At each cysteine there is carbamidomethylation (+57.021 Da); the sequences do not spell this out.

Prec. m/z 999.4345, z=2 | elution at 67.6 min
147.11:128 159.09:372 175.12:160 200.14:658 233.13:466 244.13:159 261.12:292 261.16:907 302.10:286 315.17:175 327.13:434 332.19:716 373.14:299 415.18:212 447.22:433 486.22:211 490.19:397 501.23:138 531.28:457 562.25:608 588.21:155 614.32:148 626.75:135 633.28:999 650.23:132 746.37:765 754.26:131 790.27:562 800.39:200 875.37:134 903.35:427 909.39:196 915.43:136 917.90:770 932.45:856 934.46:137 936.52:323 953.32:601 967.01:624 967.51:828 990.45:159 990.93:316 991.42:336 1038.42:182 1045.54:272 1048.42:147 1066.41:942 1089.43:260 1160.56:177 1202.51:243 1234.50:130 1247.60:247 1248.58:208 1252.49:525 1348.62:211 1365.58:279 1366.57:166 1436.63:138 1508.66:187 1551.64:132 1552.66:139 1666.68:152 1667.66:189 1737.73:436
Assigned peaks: 159.09 (Imm-W), 200.14 (internal AK), 233.13 (a2), 244.13 (y2-NH3), 261.12 (b2), 261.16 (y2), 302.10 (internal ADD), 315.17 (y3-NH3), 327.13 (internal PGGD), 332.19 (y3), 373.14 (internal ADDA), 415.18 (internal LADD), 447.22 (y4), 490.19 (b5), 562.25 (y5), 588.21 (internal PGGDCT), 633.28 (y6), 650.23 (b6), 746.37 (y7), 909.39 (y17-NH3++), 915.43 (y8-NH3), 917.90 (y17++), 932.45 (y8), 953.32 (b9), 990.93 (precursor-NH3++), 1038.42 (a10), 1045.54 (y9), 1048.42 (b10-H2O), 1066.41 (b10), 1160.56 (y10), 1234.50 (b11-H2O), 1247.60 (y11), 1252.49 (b11), 1348.62 (y12), 1365.58 (b12), 1436.63 (b13), 1508.66 (y13), 1551.64 (b14), 1666.68 (b15), 1737.73 (b16)
What it could be:
1. YPGGDCTSDIWLADDAKN 99%
PTMs: only the fixed ones | Molecular formula: C85H124N22O32S | Theoretical neutral mass: 1996.8473 Da | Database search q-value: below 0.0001

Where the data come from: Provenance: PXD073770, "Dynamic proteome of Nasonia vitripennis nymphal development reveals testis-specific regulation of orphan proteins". Origin (species): Nasonia vitripennis. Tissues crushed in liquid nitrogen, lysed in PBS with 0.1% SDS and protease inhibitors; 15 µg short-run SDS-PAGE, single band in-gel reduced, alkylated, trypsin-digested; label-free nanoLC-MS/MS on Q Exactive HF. Digestion: trypsin. Instrument = Q Exactive HF.